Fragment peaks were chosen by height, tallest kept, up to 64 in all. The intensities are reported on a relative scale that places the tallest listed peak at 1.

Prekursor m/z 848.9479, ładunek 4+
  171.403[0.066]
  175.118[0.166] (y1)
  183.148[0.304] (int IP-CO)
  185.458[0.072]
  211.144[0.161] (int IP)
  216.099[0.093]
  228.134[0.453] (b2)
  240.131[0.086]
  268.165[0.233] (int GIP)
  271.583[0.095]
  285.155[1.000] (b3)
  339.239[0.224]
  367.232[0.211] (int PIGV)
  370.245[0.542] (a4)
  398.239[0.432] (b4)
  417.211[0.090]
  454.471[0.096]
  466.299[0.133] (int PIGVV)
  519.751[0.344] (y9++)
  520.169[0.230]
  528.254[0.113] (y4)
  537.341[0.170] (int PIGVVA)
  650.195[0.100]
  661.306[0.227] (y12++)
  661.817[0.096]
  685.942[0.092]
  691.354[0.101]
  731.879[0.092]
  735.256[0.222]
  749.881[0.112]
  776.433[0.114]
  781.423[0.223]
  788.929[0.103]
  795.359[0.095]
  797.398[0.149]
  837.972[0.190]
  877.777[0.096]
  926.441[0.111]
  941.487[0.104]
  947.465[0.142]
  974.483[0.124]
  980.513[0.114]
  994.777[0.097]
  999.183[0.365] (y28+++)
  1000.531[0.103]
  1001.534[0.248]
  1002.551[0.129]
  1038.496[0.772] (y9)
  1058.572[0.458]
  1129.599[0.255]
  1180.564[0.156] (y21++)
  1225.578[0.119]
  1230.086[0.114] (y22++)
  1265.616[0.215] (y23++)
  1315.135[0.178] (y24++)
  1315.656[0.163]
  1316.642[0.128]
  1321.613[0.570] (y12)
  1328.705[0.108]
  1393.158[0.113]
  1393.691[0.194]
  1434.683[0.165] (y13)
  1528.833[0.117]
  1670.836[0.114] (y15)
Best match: [Carbamidomethyl]-LGGIPIGVVAVETQTVMHVIPADPGQLDSHER
Match probability: 40%

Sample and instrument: Material from Arabidopsis thaliana was analysed. Proteolysis: trypsin.